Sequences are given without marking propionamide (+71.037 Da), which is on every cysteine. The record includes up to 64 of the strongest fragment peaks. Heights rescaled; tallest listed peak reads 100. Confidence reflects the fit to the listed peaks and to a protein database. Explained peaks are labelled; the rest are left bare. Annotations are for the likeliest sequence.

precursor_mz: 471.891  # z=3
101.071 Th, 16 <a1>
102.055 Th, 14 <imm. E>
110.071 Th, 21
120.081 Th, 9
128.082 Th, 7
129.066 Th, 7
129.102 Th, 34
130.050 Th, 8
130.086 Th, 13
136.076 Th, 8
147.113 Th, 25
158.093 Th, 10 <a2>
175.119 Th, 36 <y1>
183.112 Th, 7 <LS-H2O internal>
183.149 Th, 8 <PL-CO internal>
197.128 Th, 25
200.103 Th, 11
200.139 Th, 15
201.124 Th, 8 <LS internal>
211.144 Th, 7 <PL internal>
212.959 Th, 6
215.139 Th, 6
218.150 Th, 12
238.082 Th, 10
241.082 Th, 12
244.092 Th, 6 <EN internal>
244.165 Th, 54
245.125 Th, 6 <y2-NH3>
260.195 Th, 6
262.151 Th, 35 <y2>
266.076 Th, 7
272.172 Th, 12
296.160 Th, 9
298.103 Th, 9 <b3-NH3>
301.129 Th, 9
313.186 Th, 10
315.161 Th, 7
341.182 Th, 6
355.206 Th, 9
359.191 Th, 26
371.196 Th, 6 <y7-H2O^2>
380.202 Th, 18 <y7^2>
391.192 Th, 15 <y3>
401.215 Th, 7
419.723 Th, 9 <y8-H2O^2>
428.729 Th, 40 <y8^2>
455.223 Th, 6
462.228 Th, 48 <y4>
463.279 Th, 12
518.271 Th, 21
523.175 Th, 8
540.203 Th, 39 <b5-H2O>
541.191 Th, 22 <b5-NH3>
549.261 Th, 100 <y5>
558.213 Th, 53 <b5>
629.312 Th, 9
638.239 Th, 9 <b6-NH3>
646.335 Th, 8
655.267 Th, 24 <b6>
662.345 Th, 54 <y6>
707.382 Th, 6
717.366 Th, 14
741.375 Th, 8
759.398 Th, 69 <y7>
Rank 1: QGEENPPLSAESR [0.99]
Modifications: none | Chemical formula: C57H92N18O24 | Monoisotopic mass: 1412.6532 Da | Matched intensity: 58% | Bonds covered: 8 of 12 | From protein: Dimethylglycine dehydrogenase (DMGDH, F1MDJ6) | Position in protein: 33-45 | Species: Bos taurus

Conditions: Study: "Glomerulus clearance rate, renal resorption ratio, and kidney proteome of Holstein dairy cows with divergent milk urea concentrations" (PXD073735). Sample: Bos taurus. Recorded for this sample: strain: German Holstein; material: kidney cortex and medulla; medium: total mixed ration, 15% crude protein. enzyme=trypsin. The instrument in this experiment was Q Exactive HF.